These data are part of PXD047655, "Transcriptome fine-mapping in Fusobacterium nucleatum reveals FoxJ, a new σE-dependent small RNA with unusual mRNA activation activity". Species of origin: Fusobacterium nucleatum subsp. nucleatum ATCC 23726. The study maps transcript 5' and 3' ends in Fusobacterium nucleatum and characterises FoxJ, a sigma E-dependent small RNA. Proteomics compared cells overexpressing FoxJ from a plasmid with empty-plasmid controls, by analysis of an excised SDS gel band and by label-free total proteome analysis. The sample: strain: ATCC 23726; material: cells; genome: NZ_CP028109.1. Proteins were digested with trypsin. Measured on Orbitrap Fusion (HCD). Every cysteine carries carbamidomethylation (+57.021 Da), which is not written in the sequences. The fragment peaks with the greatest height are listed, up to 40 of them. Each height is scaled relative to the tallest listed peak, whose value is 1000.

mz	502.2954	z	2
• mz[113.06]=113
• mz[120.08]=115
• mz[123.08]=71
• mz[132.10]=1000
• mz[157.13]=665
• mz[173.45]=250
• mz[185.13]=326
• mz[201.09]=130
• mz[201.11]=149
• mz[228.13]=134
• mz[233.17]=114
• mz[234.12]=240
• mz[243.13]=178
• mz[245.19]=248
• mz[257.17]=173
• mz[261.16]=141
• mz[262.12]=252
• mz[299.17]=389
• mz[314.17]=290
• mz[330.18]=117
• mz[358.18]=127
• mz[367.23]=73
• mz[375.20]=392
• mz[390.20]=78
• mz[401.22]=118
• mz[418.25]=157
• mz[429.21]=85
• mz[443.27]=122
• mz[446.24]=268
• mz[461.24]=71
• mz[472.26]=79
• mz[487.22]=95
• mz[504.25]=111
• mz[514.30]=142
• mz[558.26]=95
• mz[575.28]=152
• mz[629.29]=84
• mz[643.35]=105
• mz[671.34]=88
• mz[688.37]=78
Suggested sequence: ALNFLEALI 98%
Modified residues: none; Matched intensity: 73%; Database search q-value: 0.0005; Taxon: Fusobacterium nucleatum; Residues whose order the peaks leave open: A1-L2, L5-E6
Annotated peaks:
132.10  y1
245.19  y2
185.13  b2
299.17  b3
446.24  b4
688.37  b6
429.21  b4-NH3
671.34  b6-NH3
157.13  a2
418.25  a4
201.09  internal EA
228.13  internal LN
233.17  internal FL-CO
234.12  internal NF-CO
243.13  internal LE
261.16  internal FL
262.12  internal NF
314.17  internal LEA
375.20  internal LNF
390.20  internal FLE
461.24  internal FLEA
504.25  internal NFLE
120.08  imm F